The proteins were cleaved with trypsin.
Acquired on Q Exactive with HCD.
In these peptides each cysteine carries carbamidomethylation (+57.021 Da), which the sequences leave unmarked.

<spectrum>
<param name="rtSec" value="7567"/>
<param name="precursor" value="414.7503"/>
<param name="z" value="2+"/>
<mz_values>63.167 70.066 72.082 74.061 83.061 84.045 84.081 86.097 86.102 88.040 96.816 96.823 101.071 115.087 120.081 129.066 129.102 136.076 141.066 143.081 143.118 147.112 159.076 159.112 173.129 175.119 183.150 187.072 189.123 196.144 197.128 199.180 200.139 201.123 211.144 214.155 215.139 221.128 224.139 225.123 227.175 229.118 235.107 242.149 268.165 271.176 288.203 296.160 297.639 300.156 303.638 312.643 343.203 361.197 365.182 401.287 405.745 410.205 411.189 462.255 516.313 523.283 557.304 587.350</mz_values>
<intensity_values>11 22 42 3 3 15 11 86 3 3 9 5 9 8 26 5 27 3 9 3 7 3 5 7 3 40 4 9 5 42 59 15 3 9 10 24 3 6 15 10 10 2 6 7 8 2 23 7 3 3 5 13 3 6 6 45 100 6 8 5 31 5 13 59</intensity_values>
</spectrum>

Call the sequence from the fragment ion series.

The precursor at m/z 414.7503, charge 2+, has a neutral mass of 827.486 Da.

y series, read from the C-terminus, starting from water plus a proton (19.018):
y1 175.119: +156.101 = R
y2 288.203: +113.084 = L/I
y3 401.287: +113.084 = L/I
y4 516.313: +115.026 = D
y5 587.350: +71.037 = A
From the end of the y ladder to the whole peptide (MH+): 241.14 = a gap that fits L/I + Q (order open)

Combined: <gap 241.14>ADLLR. These steps give only the mass of each gap. Leu and Ile weigh the same, so both are written L.

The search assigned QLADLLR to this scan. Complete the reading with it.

Gap 241.14 -> QL (241.143)
Total: 827.487 Da calculated, 827.486 Da from the precursor.

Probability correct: 0.99
Assignments:
175.12 y1 +R
288.20 y2 +L
401.29 y3 +L
516.31 y4 +D
587.35 y5 +A
242.15 b2 +QL
271.18 y2-17
224.14 b2-18
225.12 b2-17
296.16 b3-17
410.21 b4-18
411.19 b4-17
523.28 b5-18
101.07 a1
214.16 a2
405.75 prec-18^2
159.08 internal AD-28
187.07 internal AD
199.18 internal LL-28
201.12 internal DL-28
227.18 internal LL
229.12 internal DL
300.16 internal LAD
84.05 Imm-Q-17
86.10 Imm-L/I
88.04 Imm-D